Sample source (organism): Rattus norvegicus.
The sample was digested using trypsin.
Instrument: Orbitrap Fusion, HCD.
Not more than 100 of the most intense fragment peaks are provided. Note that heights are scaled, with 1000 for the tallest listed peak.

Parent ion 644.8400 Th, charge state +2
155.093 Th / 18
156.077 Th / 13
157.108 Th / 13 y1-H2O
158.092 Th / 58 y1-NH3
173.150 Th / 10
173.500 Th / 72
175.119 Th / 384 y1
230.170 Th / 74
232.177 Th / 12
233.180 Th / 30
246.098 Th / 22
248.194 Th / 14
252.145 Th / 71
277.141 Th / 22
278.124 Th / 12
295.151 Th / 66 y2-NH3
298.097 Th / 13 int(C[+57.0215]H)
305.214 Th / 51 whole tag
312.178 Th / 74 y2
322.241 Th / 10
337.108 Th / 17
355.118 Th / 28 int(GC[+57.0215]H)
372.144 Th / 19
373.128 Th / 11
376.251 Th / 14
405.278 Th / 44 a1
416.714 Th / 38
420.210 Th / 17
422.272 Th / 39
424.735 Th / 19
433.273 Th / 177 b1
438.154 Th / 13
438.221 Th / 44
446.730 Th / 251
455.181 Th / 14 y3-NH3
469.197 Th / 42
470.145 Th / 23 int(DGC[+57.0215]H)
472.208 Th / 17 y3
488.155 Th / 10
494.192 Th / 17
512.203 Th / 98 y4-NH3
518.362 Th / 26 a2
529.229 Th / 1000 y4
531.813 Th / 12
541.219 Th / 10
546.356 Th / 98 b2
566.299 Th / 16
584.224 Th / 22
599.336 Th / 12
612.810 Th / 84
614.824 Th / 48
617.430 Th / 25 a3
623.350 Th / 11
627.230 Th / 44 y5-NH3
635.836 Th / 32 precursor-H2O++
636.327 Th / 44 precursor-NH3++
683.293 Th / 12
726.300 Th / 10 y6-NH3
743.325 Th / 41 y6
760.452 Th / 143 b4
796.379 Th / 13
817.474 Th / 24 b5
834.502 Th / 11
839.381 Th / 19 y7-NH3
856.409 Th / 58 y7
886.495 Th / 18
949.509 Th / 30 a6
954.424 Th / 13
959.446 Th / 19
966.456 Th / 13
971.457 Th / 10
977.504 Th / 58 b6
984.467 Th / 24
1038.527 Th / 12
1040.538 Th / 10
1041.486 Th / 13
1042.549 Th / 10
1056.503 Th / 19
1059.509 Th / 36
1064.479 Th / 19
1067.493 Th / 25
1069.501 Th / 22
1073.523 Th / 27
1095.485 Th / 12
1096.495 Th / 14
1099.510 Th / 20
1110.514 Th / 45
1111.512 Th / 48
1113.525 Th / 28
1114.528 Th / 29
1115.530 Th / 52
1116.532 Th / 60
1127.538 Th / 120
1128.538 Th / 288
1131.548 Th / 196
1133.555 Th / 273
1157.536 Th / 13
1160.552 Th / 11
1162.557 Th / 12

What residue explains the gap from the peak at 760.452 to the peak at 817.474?
The spacing comes out at 57.022. That corresponds to glycine (G), residue mass 57.021.

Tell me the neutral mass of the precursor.
The neutral mass is 1287.665 Da, from (m/z − 1.00728) × 2.

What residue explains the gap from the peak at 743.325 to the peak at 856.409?
The spacing comes out at 113.084. That corresponds to leucine or isoleucine (L/I), residue mass 113.084.

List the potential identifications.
{"[+304.2071]-QLVDGC[+57.0215]HR": 0.99}

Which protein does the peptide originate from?
Alpha-1-syntrophin (Snta1, A0A8J8Y1B9), residues 389 to 396.

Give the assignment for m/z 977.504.
m/z 977.504 represents b6, namely the first 6 residues (QLVDGC), charge 1+.

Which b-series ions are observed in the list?
b1, b2, b4, b5 and b6.

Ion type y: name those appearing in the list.
y1, y2, y3, y4, y6 and y7.